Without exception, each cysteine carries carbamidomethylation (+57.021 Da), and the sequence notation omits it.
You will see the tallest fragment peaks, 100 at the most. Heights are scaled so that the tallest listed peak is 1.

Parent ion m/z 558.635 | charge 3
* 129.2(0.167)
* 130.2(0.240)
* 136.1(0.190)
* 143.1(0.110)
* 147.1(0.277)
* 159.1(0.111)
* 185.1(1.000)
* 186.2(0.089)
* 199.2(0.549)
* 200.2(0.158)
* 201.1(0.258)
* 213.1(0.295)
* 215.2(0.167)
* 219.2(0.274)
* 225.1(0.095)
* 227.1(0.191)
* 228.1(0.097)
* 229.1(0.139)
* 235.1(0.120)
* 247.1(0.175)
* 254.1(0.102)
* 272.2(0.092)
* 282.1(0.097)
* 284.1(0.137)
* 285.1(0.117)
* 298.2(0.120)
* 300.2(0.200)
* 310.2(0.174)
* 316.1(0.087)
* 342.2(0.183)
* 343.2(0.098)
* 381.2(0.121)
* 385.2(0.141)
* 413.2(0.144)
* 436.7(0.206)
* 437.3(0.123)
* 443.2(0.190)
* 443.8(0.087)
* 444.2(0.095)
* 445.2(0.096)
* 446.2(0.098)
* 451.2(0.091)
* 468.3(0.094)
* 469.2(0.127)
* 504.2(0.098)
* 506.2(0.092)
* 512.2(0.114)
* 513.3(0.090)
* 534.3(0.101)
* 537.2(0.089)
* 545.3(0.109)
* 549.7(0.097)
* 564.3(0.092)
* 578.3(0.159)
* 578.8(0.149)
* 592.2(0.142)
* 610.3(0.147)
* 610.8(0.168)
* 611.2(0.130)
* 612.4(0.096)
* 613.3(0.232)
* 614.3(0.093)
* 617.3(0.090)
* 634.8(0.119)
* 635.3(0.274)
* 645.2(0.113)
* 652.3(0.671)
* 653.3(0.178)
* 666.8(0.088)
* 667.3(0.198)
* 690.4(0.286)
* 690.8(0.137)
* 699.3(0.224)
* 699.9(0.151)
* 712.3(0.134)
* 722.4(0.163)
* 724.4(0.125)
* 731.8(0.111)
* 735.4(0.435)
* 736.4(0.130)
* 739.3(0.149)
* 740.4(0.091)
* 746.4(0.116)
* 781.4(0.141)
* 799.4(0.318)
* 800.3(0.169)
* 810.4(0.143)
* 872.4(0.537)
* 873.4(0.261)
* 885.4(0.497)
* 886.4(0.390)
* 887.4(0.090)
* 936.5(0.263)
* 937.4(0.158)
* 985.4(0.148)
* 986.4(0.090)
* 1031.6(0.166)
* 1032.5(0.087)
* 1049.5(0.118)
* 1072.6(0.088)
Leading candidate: LVELGLIHM[+15.9949]PSSAYK
How sure: very strong
Modifications: oxidation on M9
Chemical formula: C76H124N18O22S
Theoretical neutral mass: 1672.8858 Da
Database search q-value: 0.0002
From protein: Methyltransferase type 11 (Tery_1479, Q115Q6)
Protein's organism: Trichodesmium erythraeum
Order not fixed by the main ion series: L1-V2, G5-L6, P10-S11
Peaks accounted for: 136.1 is imm. Y | 147.1 is y1 | 185.1 is a2 | 213.1 is b2 | 310.2 is y2 | 342.2 is b3 | 381.2 is y3 | 437.3 is b4-H2O | 451.2 is y4-NH3 | 468.3 is y4 | 512.2 is b5 or b9++ | 537.2 is y5-H2O | 610.3 is y11++ | 635.3 is y6-NH3 | 652.3 is y6 | 653.3 is y6 M+1 | 666.8 is y12++ | 781.4 is y14++ or y7-H2O | 799.4 is y7 | 800.3 is y7 M+1 | 936.5 is y8 | 937.4 is y8 M+1 | 1049.5 is y9

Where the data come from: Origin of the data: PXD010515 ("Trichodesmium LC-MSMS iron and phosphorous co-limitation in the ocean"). Taxonomy: Trichodesmium erythraeum IMS101. Conditions of this sample: strain: IMS101. The proteins had been digested by trypsin. Acquisition instrument: Orbitrap Fusion. Expect fragment mass errors of up to 0.5 m/z.